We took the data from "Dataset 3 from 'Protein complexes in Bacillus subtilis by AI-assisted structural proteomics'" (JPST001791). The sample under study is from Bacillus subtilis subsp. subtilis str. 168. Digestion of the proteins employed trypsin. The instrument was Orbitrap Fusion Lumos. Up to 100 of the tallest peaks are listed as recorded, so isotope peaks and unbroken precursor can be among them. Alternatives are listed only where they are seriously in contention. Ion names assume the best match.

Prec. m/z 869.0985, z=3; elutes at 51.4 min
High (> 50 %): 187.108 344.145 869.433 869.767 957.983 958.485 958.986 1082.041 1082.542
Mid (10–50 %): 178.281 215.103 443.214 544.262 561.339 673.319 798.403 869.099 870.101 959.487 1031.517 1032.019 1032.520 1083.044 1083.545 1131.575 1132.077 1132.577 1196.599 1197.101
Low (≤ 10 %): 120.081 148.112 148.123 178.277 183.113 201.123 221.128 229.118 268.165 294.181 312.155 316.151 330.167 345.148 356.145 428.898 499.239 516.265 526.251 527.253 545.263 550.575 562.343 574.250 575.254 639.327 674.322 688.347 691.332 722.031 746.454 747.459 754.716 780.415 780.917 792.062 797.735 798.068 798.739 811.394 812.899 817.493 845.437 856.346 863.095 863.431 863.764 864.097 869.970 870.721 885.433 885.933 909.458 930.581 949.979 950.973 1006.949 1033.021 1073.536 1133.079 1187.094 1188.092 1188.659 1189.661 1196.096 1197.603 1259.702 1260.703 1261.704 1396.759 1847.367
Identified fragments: 294.18 -> y2, 561.34 -> y5, 746.45 -> y7, 817.49 -> y8, 930.58 -> y9, 1188.66 -> y11, 1259.70 -> y12, 1396.76 -> y13, 780.42 -> y14 2+, 909.46 -> y16 2+, 957.98 -> y17 2+, 1031.52 -> y18 2+, 1082.04 -> y19 2+, 1131.58 -> y20 2+, 754.72 -> y20 3+, 1196.10 -> y21 2+, 797.74 -> y21 3+, 215.10 -> b2, 344.15 -> b3, 443.21 -> b4, 544.26 -> b5, 691.33 -> b6, 1073.54 -> y19-NH3 2+, 1187.09 -> y21-H2O 2+, 526.25 -> b5-H2O, 673.32 -> b6-H2O, 187.11 -> a2, 316.15 -> a3, 516.27 -> a5, 863.10 -> precursor-H2O 3+, 863.43 -> precursor-NH3 3+, 869.10 -> precursor 3+, 183.11 -> internal-VT-H2O, 201.12 -> internal-VT, 229.12 -> internal-VE, 268.17 -> internal-PAV, 312.16 -> internal-EVT-H2O, 330.17 -> internal-EVT, 356.15 -> internal-PEE, 120.08 -> immonium F, 345.15 -> b3 isotope, 527.25 -> b5-H2O isotope, 545.26 -> b5 isotope, 562.34 -> y5 isotope, 674.32 -> b6-H2O isotope, 780.92 -> y14 2+ isotope, 798.07 -> y21 3+ isotope, 798.40 -> y21 3+ 2nd isotope, 798.74 -> y21 3+ 3rd isotope, 863.76 -> precursor-NH3 3+ isotope, 864.10 -> precursor-NH3 3+ 2nd isotope, 869.43 -> precursor 3+ isotope, 869.77 -> precursor 3+ 2nd isotope, 870.10 -> precursor 3+ 3rd isotope, 958.49 -> y17 2+ isotope, 958.99 -> y17 2+ 2nd isotope, 959.49 -> y17 2+ 3rd isotope, 1032.02 -> y18 2+ isotope, 1032.52 -> y18 2+ 2nd isotope, 1033.02 -> y18 2+ 3rd isotope, 1082.54 -> y19 2+ isotope, 1083.04 -> y19 2+ 2nd isotope, 1083.55 -> y19 2+ 3rd isotope, 1132.08 -> y20 2+ isotope, 1132.58 -> y20 2+ 2nd isotope, 1133.08 -> y20 2+ 3rd isotope, 1189.66 -> y11 isotope, 1196.60 -> y21 2+ isotope, 1197.10 -> y21 2+ 2nd isotope, 1197.60 -> y21 2+ 3rd isotope, 1260.70 -> y12 isotope, 1261.70 -> y12 2nd isotope
Proposed peptides:
* DVEVTFPEEYHAEELAGKPAVFK - confident, 99%
Calculated monoisotopic mass: 2604.2748 Da
Cleavages seen: 15 of 22
Protein's organism: Bacillus subtilis
Neutral mass: 2604.274 Da
Order not fixed by the main ion series: D1-V2, G17-K18, P19-V21, F22-K23